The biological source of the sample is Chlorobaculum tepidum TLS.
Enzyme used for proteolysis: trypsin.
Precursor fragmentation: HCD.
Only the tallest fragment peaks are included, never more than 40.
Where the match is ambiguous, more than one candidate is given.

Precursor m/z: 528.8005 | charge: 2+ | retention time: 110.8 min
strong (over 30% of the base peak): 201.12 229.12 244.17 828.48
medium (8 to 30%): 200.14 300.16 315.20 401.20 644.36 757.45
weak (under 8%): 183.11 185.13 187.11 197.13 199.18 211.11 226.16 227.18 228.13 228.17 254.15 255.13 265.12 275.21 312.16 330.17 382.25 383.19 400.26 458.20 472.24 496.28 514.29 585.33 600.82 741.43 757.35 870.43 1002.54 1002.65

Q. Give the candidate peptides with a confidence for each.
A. DLAIDTLAPK, probability 98%

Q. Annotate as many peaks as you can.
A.
201.12: a2
229.12: b2
828.48: y8
244.17: y2
644.36: y6
757.45: y7
300.16: b3
315.20: y3
401.20: internal AIDT
226.16: y2-H2O
330.17: internal IDT
185.13: internal LA
312.16: internal IDT-H2O
211.11: b2-H2O

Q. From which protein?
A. Molybdenum cofactor biosynthesis bifunctional protein (moaCB, P59014), residues 231 to 240.

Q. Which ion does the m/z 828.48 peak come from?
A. It is y8 at m/z 828.48: the last 8 residues (AIDTLAPK), charge 1+.

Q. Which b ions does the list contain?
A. b2 and b3.

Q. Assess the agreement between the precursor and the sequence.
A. The calculated m/z comes out at 528.8004, for an error of +0.2 ppm.